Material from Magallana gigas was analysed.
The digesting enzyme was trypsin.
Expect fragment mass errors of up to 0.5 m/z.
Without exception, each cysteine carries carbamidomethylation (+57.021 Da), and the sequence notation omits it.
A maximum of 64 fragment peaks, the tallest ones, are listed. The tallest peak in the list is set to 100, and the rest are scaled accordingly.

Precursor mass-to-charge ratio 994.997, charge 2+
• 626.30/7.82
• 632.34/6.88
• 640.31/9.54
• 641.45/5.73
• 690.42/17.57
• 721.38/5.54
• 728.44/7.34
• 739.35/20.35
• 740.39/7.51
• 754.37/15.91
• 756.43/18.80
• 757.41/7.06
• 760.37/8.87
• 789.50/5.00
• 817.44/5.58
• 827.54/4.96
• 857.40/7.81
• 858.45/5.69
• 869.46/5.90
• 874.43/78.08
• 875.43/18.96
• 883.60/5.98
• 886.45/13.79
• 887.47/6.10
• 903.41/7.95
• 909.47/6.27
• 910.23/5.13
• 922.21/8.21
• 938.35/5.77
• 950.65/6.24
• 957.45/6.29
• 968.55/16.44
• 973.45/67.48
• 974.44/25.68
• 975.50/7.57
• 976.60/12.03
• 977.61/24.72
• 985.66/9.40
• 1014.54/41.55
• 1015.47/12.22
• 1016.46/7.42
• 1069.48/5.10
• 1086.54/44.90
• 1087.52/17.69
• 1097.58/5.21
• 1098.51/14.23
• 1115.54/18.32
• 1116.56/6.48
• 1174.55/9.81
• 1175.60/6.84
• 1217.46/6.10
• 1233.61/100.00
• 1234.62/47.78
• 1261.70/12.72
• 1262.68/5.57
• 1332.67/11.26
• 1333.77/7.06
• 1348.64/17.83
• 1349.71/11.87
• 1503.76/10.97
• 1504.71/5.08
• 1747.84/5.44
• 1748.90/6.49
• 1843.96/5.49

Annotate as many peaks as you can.
632.34 y5; 640.31 b6-NH3; 728.44 a7; 739.35 b7-NH3; 740.39 b7-NH3 13C; 756.43 b7; 757.41 b7 13C; 760.37 y6; 857.40 y7-NH3; 874.43 y7; 875.43 y7 13C; 886.45 b8-NH3; 887.47 b8-NH3 13C; 903.41 b8; 938.35 y16(2+); 973.45 y8; 974.44 y8 13C; 1016.46 b9; 1069.48 y9-NH3; 1086.54 y9; 1087.52 y9 13C; 1097.58 b10-H2O; 1098.51 b10-NH3; 1115.54 b10; 1116.56 b10 13C; 1233.61 y10; 1234.62 y10 13C; 1332.67 y11; 1333.77 y11 13C; 1503.76 y13; 1504.71 y13 13C; 1747.84 y15; 1748.90 y15 13C

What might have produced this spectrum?
LQEDGNVFIVNQEENIK
Estimated probability: 99%
Next best: none found

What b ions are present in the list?
b7, b8, b9 and b10.

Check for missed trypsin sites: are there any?
None.

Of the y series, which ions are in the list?
y5, y6, y7, y8, y9, y10, y11, y13, y15 and y16.

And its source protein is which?
Eukaryotic translation initiation factor 3 subunit K (CGI_10006122, K1PVQ8), residues 179 to 195.